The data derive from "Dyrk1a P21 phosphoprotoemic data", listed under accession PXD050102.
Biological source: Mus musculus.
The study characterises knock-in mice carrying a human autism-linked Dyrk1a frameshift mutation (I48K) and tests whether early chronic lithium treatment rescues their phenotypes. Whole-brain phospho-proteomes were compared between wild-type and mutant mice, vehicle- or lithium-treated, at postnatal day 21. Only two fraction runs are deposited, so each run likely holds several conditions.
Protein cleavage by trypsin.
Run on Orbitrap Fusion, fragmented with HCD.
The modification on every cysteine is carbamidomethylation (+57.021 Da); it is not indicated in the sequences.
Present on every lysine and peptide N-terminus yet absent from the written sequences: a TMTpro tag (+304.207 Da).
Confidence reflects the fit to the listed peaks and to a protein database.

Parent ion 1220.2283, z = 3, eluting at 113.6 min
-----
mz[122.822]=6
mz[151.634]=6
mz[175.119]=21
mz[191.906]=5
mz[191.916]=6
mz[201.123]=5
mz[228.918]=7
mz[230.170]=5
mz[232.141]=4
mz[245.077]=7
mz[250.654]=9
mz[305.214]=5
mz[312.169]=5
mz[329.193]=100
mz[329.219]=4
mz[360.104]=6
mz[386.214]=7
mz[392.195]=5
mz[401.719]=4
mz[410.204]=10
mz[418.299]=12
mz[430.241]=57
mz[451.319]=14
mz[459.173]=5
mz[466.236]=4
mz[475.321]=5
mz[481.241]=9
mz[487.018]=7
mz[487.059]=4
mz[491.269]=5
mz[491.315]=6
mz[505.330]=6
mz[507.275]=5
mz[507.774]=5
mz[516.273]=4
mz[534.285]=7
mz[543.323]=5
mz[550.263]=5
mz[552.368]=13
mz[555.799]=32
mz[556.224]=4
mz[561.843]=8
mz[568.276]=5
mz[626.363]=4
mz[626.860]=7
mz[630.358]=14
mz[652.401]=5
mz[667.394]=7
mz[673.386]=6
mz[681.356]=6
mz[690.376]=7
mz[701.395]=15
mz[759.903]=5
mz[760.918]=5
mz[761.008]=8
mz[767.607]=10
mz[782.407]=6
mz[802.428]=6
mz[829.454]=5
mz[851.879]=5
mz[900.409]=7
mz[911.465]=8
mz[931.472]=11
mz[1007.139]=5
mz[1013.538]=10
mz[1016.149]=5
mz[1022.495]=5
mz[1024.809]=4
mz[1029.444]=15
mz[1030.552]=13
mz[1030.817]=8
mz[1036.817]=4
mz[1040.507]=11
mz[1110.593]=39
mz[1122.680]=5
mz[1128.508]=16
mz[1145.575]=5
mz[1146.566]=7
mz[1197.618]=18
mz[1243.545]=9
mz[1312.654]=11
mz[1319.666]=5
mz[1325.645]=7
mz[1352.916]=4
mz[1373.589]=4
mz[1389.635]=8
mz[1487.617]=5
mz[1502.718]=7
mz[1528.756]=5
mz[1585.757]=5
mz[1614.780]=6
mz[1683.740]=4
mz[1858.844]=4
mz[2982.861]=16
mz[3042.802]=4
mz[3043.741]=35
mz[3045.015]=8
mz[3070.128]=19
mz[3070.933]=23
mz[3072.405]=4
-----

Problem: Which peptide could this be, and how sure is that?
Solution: LGS(ph)EEEVDEDLTVDESSQDSPPSQASLTPGR
P(correct): 99%
Not ruled out: nothing close

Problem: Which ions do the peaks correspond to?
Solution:
175.12,y1
201.12,internal-TV
232.14,y2
245.08,internal-DE
305.21,intact tag
312.17,y3-NH3
329.19,y3
360.10,internal-DED
410.20,internal-PPSQ
418.30,b1
430.24,y4
459.17,internal-VDED
475.32,b2
481.24,internal-PPSQA
507.28,y10^2
507.77,y10^2 13C
543.32,y5
555.80,y11^2
568.28,internal-PPSQAS
630.36,y6
673.39,b4-H3PO4
701.40,y7
802.43,b5-H3PO4
829.45,y8
900.41,b5
931.47,b6-H3PO4
1013.54,y10
1029.44,b6
1110.59,y11
1128.51,b7
1145.58,b8-H3PO4
1197.62,y12
1243.55,b8
1312.65,y13
1389.64,b10-H3PO4
1487.62,b10
1502.72,b11-H3PO4
1614.78,y16
1683.74,b12-H2O
1858.84,y18

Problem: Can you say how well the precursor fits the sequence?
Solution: The calculated value is m/z 1220.2199, and the resulting error is +6.9 ppm.

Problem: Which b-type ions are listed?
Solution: b1, b2, b5, b6, b7, b8 and b10.

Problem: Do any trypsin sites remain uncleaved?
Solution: No site was missed.